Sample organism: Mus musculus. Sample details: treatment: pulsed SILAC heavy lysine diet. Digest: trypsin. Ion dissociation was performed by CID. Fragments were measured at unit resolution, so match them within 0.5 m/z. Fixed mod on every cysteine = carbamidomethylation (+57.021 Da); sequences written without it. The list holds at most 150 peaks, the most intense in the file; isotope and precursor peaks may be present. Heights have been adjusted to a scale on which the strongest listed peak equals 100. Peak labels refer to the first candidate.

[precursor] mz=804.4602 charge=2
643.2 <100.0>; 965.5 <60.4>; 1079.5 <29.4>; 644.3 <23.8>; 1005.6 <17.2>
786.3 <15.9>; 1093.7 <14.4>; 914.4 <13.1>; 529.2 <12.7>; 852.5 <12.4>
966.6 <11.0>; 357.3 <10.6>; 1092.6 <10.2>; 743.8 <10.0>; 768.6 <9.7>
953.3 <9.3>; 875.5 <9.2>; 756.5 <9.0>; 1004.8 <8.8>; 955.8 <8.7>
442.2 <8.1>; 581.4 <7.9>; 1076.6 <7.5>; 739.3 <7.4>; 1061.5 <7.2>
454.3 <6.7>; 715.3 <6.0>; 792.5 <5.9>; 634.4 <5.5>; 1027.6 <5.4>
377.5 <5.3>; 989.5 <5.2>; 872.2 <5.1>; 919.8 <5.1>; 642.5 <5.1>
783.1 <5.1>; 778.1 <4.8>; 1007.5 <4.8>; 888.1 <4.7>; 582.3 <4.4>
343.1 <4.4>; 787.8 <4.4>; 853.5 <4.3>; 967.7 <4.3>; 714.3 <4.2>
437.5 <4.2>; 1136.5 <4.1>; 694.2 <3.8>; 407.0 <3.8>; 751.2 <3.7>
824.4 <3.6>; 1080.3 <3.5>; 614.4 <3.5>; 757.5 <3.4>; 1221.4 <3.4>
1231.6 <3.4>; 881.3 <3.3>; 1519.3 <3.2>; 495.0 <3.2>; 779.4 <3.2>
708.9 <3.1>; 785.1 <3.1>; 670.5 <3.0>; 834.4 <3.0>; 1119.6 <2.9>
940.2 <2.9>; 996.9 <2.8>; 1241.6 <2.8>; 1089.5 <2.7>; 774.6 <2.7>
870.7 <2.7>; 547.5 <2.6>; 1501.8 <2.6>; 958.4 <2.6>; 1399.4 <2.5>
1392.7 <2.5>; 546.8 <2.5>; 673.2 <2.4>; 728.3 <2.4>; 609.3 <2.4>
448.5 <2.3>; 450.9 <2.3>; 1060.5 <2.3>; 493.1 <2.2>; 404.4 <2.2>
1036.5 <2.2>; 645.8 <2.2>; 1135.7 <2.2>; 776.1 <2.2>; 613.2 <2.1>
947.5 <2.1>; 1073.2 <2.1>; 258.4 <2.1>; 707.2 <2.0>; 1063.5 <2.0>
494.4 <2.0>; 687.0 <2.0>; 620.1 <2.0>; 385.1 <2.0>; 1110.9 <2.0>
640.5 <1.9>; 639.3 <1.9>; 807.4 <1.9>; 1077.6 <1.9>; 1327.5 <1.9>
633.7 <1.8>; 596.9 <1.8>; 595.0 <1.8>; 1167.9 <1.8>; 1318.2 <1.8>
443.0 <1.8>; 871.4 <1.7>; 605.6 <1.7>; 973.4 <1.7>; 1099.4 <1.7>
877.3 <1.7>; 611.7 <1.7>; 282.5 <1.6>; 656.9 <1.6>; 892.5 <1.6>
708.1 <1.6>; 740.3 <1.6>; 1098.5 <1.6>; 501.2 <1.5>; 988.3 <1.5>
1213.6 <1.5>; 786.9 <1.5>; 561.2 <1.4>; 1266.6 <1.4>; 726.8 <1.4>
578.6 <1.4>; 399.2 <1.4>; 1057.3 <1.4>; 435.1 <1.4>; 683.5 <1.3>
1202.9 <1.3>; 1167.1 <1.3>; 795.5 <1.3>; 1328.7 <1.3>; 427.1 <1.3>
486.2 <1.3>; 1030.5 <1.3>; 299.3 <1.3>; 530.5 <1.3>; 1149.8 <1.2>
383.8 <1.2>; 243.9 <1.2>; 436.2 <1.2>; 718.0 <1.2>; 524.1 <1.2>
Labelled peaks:
643.2,y5
756.5,y6
1079.5,y9
343.1,b3
442.2,b4
529.2,b5
852.5,b8
965.5,b9
1061.5,y9-H2O
834.4,b8-H2O
947.5,b9-H2O
644.3,y5 13C
757.5,y6 13C
853.5,b8 13C
966.6,b9 13C
Proposed peptide: (carb)-SIVVSPILIPENQR 40%
Measured neutral mass: 1606.906 Da